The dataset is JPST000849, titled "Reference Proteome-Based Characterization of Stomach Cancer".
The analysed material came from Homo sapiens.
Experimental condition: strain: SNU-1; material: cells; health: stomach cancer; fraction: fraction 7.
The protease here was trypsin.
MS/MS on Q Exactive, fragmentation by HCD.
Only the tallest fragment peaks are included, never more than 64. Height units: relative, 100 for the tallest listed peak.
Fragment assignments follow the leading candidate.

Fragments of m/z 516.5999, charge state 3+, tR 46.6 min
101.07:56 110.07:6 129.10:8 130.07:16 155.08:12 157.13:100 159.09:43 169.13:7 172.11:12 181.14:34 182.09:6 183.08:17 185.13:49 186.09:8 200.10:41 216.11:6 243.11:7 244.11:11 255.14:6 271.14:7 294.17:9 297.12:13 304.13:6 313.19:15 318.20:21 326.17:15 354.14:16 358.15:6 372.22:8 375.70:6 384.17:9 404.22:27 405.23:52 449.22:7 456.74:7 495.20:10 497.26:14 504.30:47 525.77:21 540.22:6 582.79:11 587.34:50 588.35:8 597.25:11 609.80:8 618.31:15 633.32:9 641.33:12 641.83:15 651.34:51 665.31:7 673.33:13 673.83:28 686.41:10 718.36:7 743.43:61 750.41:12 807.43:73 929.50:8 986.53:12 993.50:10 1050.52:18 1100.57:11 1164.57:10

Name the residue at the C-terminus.
That is arginine (R).

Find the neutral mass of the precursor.
From (m/z − 1.00728) × 3 we get 1546.778 Da.

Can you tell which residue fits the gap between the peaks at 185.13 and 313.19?
The separation is 128.06, consistent with glutamine (Q) at residue mass 128.06.

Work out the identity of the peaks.
* 181.14 = y1
* 318.20 = y2
* 405.23 = y3
* 504.30 = y4
* 651.34 = y5
* 326.17 = y5^2
* 750.41 = y6
* 375.70 = y6^2
* 807.43 = y7
* 404.22 = y7^2
* 993.50 = y8
* 497.26 = y8^2
* 1050.52 = y9
* 525.77 = y9^2
* 1164.57 = y10
* 582.79 = y10^2
* 618.31 = y11^2
* 185.13 = b2
* 313.19 = b3
* 587.34 = y5-CH4SO
* 633.32 = y5-H2O
* 294.17 = y5-CH4SO^2
* 686.41 = y6-CH4SO
* 743.43 = y7-CH4SO
* 372.22 = y7-CH4SO^2
* 929.50 = y8-CH4SO
* 986.53 = y9-CH4SO
* 1100.57 = y10-CH4SO
* 609.80 = y11-NH3^2
* 673.33 = y12-H2O^2
* 673.83 = y12-NH3^2
* 157.13 = a2
* 172.11 = AQ-CO internal
* 186.09 = AN internal
* 200.10 = AQ internal
* 216.11 = GW-CO internal
* 243.11 = ANG internal
* 244.11 = GW internal
* 271.14 = AQA internal
* 304.13 = GVM(+15.99) internal
* 358.15 = NGW internal
* 101.07 = imm(Q)
* 110.07 = imm(H)
* 159.09 = imm(W)

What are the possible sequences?
LAQANGWGVM(+15.99)VSHR(+6.02)
How sure: confident

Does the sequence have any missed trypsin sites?
It has none.